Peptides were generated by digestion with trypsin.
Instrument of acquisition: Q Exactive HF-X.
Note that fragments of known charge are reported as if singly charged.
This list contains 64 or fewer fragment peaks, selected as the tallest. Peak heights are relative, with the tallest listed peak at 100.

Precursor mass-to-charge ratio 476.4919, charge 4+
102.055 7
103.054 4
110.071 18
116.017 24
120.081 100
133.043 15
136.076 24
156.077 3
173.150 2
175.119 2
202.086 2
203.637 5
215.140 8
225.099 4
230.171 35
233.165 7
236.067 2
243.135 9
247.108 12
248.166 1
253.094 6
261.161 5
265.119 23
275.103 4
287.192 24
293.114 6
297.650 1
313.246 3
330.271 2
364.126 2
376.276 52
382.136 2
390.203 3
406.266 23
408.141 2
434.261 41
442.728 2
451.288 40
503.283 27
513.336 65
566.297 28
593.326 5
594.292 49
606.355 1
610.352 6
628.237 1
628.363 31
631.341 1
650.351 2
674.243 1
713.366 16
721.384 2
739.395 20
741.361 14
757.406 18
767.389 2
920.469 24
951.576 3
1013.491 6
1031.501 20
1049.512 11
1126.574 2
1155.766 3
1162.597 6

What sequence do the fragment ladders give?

The precursor sits at m/z 476.4919 with charge 4+, so the neutral mass is 1901.938 Da.

y series, C-terminal end first, starting from the mass of water plus a proton (19.018):
y1 376.276: +357.258 = K(+229.16)
y2 513.336: +137.060 = H
y3 628.363: +115.027 = D
y4 757.406: +129.043 = E
y5 920.469: +163.063 = Y
y6 1049.512: +129.043 = E
y7 1162.597: +113.085 = L/I
Spacing between the final y ion and MH+: 740.35 = residues not identified by this step

b series, N-terminal end first, starting from the mass of a proton (1.007):
b1 287.192: +286.185 = G with the terminal +229.16
b2 434.261: +147.069 = F
b3 594.292: +160.031 = C(+57.02)
b4 741.361: +147.069 = F

The matched sequence, [TMT6plex]-GFC[Carbamidomethyl]FLEYEDHK[TMT6plex], has a theoretical mass of 1901.939 Da. Telling L from I takes more than these masses.

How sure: confident
Marked peaks: 376.276 = y1, 513.336 = y2, 628.363 = y3, 757.406 = y4, 920.469 = y5, 1049.512 = y6, 1162.597 = y7, 287.192 = b1, 434.261 = b2, 594.292 = b3, 741.361 = b4, 610.352 = y3-H2O, 739.395 = y4-H2O, 1031.501 = y6-H2O, 406.266 = a2, 566.297 = a3, 713.366 = a4, 215.140 = internal-LE-CO, 225.099 = internal-DH-CO, 233.165 = internal-FL-CO, 243.135 = internal-LE, 253.094 = internal-DH, 261.161 = internal-FL, 265.119 = internal-EY-CO, 275.103 = internal-EY-H2O, 293.114 = internal-EY, 364.126 = internal-EDH-H2O, 382.136 = internal-EDH, 390.203 = internal-FLE, 408.141 = internal-YED, 102.055 = imm. E, 110.071 = imm. H, 120.081 = imm. F, 133.043 = imm. C(cam), 136.076 = imm. Y, 230.171 = cleaved tag